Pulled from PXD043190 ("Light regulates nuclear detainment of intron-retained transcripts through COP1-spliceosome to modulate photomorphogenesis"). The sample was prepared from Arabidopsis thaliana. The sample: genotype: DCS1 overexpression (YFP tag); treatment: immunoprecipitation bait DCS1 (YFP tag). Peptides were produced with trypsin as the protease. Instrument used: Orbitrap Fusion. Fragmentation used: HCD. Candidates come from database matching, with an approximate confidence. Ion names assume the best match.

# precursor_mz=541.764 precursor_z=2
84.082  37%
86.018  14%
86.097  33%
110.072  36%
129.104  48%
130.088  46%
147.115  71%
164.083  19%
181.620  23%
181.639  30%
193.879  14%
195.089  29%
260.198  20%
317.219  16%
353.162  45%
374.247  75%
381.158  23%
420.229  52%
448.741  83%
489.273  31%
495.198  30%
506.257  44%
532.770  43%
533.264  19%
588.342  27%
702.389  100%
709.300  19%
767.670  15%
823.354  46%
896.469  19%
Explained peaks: y1 +K at 147.115 | y2 +L at 260.198 | y3 +G at 317.219 | y4 +G at 374.247 | y5 +D at 489.273 | y6 +V at 588.342 | y7 +N at 702.389 | y8^2 +H at 420.229 | y9 +G at 896.469 | y9^2 at 448.741 | y10^2 +D at 506.257 | b4 at 381.158 | b5 +N at 495.198 | b7 +VD at 709.300 | b9 +GG at 823.354 | y1-H2O at 129.104 | y1-NH3 at 130.088 | a4 at 353.162 | precursor-H2O^2 at 532.770 | precursor-NH3^2 at 533.264 | int(GH) at 195.089 | immonium K-NH3 at 84.082 | immonium L/I at 86.097 | immonium H at 110.072
Sequence: ADGHNVDGGLK
Confidence in the match: 0.99
Monoisotopic mass: 1081.5152 Da
Intensity explained: 90%
Cleavages seen: 10 of 10
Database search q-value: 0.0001
Observed mass: 1081.513 Da
Stretches of unproven order: none